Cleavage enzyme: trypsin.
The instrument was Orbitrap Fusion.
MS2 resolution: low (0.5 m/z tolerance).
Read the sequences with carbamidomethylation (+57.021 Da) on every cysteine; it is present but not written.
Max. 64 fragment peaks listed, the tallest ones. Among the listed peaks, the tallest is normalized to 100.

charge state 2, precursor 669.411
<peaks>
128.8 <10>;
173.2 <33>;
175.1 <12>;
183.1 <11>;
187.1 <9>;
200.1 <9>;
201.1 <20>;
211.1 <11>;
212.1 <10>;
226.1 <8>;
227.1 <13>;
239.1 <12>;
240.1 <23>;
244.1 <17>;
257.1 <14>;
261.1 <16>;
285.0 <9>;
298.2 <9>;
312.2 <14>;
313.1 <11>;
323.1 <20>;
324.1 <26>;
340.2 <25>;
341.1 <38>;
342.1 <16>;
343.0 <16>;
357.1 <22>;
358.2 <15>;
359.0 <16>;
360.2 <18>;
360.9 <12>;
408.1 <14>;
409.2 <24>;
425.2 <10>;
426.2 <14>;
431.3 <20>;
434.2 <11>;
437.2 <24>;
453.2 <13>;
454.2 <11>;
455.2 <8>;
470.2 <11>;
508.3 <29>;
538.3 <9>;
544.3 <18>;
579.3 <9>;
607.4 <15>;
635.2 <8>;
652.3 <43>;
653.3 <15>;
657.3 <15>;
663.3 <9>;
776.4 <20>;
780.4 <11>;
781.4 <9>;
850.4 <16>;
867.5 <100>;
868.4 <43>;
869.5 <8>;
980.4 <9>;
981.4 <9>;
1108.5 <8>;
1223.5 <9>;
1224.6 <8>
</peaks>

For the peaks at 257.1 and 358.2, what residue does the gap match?
A residue mass of 101.0, that of threonine (T), matches the observed gap of 101.1.

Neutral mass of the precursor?
Using (m/z − 1.00728) × 2, the mass is 1336.807 Da.

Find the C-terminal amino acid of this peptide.
K (lysine).

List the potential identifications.
QQTIPILLAVNK 0.99

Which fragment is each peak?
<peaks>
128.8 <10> [?];
173.2 <33> [?];
175.1 <12> [?];
183.1 <11> [?];
187.1 <9> [?];
200.1 <9> [?];
201.1 <20> [?];
211.1 <11> [?];
212.1 <10> [?];
226.1 <8> [?];
227.1 <13> [?];
239.1 <12> [b2-H2O];
240.1 <23> [b2-NH3];
244.1 <17> [y2-NH3];
257.1 <14> [b2];
261.1 <16> [y2];
285.0 <9> [?];
298.2 <9> [?];
312.2 <14> [?];
313.1 <11> [?];
323.1 <20> [?];
324.1 <26> [?];
340.2 <25> [b3-H2O];
341.1 <38> [b3-NH3];
342.1 <16> [?];
343.0 <16> [?];
357.1 <22> [?];
358.2 <15> [b3];
359.0 <16> [?];
360.2 <18> [y3];
360.9 <12> [?];
408.1 <14> [?];
409.2 <24> [?];
425.2 <10> [?];
426.2 <14> [?];
431.3 <20> [y4];
434.2 <11> [?];
437.2 <24> [?];
453.2 <13> [b4-H2O];
454.2 <11> [?];
455.2 <8> [?];
470.2 <11> [?];
508.3 <29> [?];
538.3 <9> [?];
544.3 <18> [y5];
579.3 <9> [?];
607.4 <15> [?];
635.2 <8> [?];
652.3 <43> [?];
653.3 <15> [?];
657.3 <15> [y6];
663.3 <9> [b6-H2O];
776.4 <20> [b7-H2O];
780.4 <11> [?];
781.4 <9> [?];
850.4 <16> [?];
867.5 <100> [y8];
868.4 <43> [y8 isotope];
869.5 <8> [?];
980.4 <9> [?];
981.4 <9> [?];
1108.5 <8> [?];
1223.5 <9> [?];
1224.6 <8> [?]
</peaks>

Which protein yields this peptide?
GTPase Der (der, Q119L7), residues 110 to 121.

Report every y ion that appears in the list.
y2, y3, y4, y5, y6 and y8.